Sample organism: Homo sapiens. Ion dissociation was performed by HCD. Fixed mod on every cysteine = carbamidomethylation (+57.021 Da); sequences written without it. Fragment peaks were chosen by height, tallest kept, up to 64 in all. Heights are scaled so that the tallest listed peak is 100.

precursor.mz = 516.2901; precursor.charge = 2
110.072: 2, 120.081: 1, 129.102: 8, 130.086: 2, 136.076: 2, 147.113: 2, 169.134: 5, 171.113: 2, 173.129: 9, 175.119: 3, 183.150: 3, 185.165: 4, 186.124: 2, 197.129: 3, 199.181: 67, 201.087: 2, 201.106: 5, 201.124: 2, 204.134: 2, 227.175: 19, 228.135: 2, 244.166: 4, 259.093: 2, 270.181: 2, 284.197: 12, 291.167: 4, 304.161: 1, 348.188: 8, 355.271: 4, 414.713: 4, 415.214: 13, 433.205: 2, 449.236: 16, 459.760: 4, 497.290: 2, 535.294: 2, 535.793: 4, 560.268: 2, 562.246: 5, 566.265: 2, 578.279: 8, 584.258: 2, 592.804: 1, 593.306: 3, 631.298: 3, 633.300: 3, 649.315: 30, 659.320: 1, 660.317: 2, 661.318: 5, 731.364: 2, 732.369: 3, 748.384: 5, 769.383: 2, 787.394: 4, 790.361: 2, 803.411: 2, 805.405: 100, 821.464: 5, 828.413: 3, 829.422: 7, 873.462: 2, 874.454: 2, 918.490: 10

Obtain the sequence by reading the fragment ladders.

Precursor neutral mass is 1030.566 Da (m/z 516.2901, charge state 2+).

y-ion ladder, read starting at the C-terminus, from H2O plus a proton (19.018):
y1 147.113: +128.095 = K
y2 204.134: +57.021 = G
y3 291.167: +87.033 = S
y4 348.188: +57.021 = G
y5 449.236: +101.048 = T
y6 578.279: +129.043 = E
y7 649.315: +71.036 = A
y8 748.384: +99.069 = V
y9 805.405: +57.021 = G
y10 918.490: +113.085 = L/I
Spacing between the final y ion and MH+: 113.08 = L/I

b series read N-terminus first; origin at a proton (1.007):
b2 227.175: +226.168 = possibly L/I + L/I
b3 284.197: +57.022 = G

The matching peptide is IIGVAETGSGK; 1030.566 Da is its calculated mass. The mass differences alone cannot distinguish L from I.

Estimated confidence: very strong
Assigned peaks: 805.405 [y9] | 199.181 [a2] | 649.315 [y7] | 227.175 [b2] | 449.236 [y5] | 284.197 [b3] | 918.490 [y10] | 578.279 [y6] | 348.188 [y4] | 129.102 [y1-H2O] | 748.384 [y8] | 787.394 [y9-H2O] | 291.167 [y3] | 204.134 [y2] | 560.268 [y6-H2O] | 147.113 [y1] | 171.113 [int. IG] | 270.181 [int. IGV] | 186.124 [y2-H2O] | 228.135 [int. GVA] | 201.087 [int. AE] | 731.364 [y8-NH3] | 130.086 [y1-NH3]